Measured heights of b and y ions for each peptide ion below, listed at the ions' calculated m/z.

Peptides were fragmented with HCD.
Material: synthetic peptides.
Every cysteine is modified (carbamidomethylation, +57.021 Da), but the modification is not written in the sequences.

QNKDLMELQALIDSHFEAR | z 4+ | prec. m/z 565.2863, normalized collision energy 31
175.119 12 y1
243.109 4 b2
246.156 37 y2
330.167 12 y5²⁺
363.189 3 y9³⁺
365.681 4 b6²⁺
373.683 43 y6²⁺
375.199 15 y3
430.203 11 b7²⁺
431.196 43 y7²⁺
467.249 2 y12³⁺
487.738 80 y8²⁺
522.267 46 y4
544.280 58 y9²⁺
550.774 2 b9²⁺
579.799 100 y10²⁺
599.315 15 b5
643.828 27 y11²⁺
659.326 21 y5
695.342 2 b18³⁺
700.370 17 y12²⁺
730.355 12 b6
746.358 46 y6
756.890 4 b13²⁺
764.891 6 y13²⁺
859.398 22 b7
861.385 99 y7
972.482 6 b8
974.469 53 y8
1087.553 17 y9
1158.590 16 y10

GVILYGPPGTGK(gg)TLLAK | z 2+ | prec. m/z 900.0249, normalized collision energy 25
147.113 4 y1
157.097 3 b2
218.150 7 y2
270.181 50 b3
331.234 5 y3
383.265 32 b4
444.318 2 y4
545.366 3 y5
546.329 16 b5
550.327 2 y10²⁺
598.854 60 y11²⁺
603.350 21 b6
627.364 26 y12²⁺
700.403 3 b7
708.896 31 y13²⁺
765.438 28 y14²⁺
821.980 11 y15²⁺
844.525 7 y7
945.573 2 y8
955.525 2 b10
1002.594 5 y9
1099.647 16 y10
1196.700 87 y11
1253.721 100 y12
1416.785 33 y13
1529.869 6 y14
1581.900 3 b15

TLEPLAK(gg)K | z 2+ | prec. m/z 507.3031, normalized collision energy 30
147.113 4 y1
215.139 60 b2
335.716 20 y5²⁺
344.182 12 b3
389.251 11 y2
460.288 14 y3
573.372 8 y4
670.425 100 y5
799.467 31 y6